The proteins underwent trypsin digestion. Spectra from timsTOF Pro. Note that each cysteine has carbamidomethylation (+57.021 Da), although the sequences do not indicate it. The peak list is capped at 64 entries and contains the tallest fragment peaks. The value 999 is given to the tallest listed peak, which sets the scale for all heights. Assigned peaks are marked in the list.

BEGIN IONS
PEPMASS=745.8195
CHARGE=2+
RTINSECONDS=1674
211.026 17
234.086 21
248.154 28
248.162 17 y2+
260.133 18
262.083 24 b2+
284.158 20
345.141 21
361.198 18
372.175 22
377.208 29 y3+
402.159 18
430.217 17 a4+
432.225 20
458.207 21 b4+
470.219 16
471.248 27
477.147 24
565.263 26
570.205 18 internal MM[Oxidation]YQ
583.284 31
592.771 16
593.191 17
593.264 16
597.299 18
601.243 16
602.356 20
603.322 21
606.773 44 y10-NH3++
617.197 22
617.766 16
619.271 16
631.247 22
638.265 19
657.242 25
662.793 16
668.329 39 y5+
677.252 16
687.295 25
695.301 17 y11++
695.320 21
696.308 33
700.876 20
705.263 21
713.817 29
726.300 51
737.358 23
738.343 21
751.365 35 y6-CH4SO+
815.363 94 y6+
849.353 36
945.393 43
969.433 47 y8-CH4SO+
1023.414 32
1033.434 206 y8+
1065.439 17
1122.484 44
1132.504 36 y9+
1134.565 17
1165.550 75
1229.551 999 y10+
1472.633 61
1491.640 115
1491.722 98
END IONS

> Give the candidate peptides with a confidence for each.
TCPVSMM[Oxidation]YQETK (0.98)

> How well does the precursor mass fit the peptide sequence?
The theoretical value, m/z 745.8198, yields a relative error of -0.5 ppm.

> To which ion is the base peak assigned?
Peak at m/z 1229.551, assigned y10+: the last 10 residues (PVSMMYQETK), charge 1+.

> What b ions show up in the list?
b2 and b4.